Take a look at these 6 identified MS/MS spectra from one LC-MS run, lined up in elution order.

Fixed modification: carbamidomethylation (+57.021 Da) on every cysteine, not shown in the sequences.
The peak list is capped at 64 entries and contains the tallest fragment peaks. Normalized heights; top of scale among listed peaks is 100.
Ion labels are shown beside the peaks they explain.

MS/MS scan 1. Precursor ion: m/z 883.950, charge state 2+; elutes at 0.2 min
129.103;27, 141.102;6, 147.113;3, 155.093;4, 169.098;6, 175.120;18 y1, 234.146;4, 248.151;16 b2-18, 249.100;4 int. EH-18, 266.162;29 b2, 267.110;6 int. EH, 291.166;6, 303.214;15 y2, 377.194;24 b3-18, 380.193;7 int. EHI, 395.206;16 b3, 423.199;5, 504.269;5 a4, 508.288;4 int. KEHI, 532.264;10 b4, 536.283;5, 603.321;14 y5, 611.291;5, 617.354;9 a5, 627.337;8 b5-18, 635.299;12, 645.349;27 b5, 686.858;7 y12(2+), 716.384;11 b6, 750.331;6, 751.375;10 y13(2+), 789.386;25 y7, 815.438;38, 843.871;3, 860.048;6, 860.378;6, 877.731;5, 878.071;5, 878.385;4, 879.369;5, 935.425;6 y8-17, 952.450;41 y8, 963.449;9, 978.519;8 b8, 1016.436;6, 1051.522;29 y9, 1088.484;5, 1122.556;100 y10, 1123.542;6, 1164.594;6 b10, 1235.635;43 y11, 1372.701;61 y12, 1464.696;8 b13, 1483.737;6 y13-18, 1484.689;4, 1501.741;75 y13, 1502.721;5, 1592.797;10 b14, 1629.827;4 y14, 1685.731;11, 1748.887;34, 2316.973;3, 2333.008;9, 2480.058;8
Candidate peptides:
  HKEHIAVYGEGNEKR 99%
Modified residues: none | Protein's organism: Sordaria macrospora
Likely co-fragmented peptide: APFSAHQSHPTSQQQHENSEQGSK (3+, m/z 883.07): y1 (147.113), b2 (169.098), y2 (234.146), y3 (291.166), b6 (611.291), y6 (635.299), y8 (878.385), b9 (963.449)

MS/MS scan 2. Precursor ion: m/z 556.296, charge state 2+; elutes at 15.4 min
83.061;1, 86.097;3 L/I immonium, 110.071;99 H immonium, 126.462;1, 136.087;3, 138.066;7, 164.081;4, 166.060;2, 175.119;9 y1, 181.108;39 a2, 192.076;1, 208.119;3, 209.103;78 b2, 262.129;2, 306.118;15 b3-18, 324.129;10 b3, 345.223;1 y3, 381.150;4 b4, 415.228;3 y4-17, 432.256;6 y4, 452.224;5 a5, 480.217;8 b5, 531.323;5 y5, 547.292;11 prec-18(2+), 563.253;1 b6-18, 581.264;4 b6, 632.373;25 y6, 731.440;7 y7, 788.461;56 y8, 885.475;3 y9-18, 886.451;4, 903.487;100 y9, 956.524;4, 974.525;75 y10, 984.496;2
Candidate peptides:
  HADGVTVSGLR 99%
Modified residues: none | Protein's organism: Sordaria macrospora

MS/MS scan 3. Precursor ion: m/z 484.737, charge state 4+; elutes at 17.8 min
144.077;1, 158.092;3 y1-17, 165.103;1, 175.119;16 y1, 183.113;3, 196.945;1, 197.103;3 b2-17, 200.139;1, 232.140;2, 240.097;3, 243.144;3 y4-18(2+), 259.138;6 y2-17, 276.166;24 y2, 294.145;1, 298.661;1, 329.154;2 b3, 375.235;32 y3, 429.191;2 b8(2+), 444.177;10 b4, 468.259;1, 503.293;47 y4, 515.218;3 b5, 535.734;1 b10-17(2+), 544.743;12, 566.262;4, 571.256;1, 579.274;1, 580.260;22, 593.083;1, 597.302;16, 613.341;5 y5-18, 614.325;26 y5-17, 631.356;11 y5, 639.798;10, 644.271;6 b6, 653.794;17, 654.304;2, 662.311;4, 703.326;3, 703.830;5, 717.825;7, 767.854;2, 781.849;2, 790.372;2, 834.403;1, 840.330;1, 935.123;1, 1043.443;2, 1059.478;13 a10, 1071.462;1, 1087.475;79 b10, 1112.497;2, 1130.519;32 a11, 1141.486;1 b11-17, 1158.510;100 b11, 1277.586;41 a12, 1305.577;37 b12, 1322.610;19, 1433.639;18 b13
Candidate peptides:
  GRDDAEGRTEAFQQVTR 99%
Modified residues: none | Protein's organism: Sordaria macrospora

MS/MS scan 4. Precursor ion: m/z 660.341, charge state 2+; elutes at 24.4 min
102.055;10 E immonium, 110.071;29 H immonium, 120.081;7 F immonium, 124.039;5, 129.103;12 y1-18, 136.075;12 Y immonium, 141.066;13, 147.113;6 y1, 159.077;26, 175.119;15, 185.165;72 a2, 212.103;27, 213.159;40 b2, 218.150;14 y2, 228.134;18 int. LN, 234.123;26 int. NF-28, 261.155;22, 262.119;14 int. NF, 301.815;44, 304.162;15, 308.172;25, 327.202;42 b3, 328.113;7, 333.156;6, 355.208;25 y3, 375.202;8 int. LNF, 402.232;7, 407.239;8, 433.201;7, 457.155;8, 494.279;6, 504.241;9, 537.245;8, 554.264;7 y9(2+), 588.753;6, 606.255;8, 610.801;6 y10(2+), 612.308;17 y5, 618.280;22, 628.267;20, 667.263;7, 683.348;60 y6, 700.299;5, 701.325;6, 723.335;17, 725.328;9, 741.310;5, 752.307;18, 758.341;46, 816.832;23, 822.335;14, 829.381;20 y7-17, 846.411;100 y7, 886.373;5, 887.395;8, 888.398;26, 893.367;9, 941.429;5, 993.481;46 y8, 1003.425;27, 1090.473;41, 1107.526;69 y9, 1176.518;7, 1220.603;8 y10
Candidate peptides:
  VLNFYAEQHAK 99%
Modified residues: none | Protein's organism: Sordaria macrospora

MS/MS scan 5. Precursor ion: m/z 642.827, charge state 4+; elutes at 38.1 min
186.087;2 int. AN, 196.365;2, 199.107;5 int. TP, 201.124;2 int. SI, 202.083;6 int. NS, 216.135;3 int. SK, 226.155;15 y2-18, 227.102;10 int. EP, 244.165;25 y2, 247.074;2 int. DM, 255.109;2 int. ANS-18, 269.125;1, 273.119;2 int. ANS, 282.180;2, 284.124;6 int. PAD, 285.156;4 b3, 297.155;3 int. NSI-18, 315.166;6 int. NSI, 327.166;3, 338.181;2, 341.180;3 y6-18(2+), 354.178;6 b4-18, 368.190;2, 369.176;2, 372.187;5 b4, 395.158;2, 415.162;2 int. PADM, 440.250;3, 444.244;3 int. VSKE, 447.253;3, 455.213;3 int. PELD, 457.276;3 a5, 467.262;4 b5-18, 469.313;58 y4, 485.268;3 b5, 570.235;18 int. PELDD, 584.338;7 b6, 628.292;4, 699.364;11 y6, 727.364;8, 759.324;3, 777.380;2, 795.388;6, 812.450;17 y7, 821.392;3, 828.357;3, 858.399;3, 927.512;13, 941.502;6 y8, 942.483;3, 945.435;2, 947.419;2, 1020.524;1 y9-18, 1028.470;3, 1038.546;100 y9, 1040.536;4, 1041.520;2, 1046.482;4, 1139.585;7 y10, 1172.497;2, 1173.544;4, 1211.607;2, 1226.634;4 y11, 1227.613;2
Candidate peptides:
  VANSIVSKEPADMSTPELDDPKPK 99%
Modified residues: none | Protein's organism: Sordaria macrospora

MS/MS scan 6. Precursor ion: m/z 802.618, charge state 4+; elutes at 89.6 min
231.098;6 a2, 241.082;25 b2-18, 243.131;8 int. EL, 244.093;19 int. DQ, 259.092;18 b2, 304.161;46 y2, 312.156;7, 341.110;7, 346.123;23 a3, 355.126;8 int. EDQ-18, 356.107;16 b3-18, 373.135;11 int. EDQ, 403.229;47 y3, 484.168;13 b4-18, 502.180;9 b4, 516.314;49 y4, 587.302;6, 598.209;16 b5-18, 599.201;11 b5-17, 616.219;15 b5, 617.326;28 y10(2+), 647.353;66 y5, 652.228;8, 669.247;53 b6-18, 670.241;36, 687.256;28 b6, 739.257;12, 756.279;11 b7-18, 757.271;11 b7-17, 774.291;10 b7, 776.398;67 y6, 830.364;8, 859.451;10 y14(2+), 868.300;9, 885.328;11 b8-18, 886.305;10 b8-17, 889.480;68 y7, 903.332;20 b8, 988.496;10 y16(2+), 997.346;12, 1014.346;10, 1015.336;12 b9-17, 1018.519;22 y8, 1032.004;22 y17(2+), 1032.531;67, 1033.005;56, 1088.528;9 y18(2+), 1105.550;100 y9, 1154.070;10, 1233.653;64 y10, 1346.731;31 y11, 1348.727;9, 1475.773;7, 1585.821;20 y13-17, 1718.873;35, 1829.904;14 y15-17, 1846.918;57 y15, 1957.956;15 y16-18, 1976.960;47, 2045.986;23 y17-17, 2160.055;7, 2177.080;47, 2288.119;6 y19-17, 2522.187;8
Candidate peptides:
  EEDQNASEELSEEDQQLKSELEMLVER 99%
Modified residues: none | Protein's organism: Sordaria macrospora

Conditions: The sample derives from Sordaria macrospora. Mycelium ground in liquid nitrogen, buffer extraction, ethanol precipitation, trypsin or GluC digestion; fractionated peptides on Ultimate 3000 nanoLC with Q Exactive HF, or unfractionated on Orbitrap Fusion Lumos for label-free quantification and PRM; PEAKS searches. Sample conditions: strain: R19027 (wild type); genotype: wild type; genome: PRJNA391581; material: mycelium; time: 7 days; medium: BMM liquid medium; method: trypsin digestion, pH 8. Enzyme used for proteolysis: trypsin.